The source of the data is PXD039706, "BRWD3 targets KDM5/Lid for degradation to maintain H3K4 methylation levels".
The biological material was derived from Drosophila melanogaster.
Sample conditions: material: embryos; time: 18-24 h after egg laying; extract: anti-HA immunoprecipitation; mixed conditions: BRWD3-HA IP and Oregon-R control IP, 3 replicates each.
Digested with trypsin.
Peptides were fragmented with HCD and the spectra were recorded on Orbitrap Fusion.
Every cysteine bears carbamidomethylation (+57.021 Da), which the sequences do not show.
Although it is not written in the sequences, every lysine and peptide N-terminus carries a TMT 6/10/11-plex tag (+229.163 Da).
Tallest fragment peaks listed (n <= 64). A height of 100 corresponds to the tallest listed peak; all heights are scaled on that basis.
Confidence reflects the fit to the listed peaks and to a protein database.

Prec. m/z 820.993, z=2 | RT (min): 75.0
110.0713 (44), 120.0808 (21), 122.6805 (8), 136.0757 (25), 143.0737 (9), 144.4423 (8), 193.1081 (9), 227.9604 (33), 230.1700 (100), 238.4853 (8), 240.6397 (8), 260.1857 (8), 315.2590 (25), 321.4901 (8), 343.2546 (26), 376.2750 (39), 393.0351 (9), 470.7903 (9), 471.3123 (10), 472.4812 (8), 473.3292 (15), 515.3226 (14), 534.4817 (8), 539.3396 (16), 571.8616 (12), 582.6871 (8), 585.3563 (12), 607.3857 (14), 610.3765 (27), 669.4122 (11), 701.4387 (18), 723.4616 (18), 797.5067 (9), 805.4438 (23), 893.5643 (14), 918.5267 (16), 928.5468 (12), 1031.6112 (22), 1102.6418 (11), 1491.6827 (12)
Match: IQNYGLLAYK
Estimated confidence: 99%
Mods: only the fixed ones | Explained intensity: 54% | Bonds covered: 9 of 9 | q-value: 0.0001
Annotation: 230.1700 (whole tag), 376.2750 (y1+), 610.3765 (y3+), 343.2546 (b1+), 136.0757 (Imm-Y), 315.2590 (a1+), 805.4438 (b5+), 1031.6112 (b7+), 723.4616 (y4+), 918.5267 (b6+), 539.3396 (y2+), 893.5643 (y6+), 585.3563 (b3+), 1102.6418 (b8+), 471.3123 (b2+)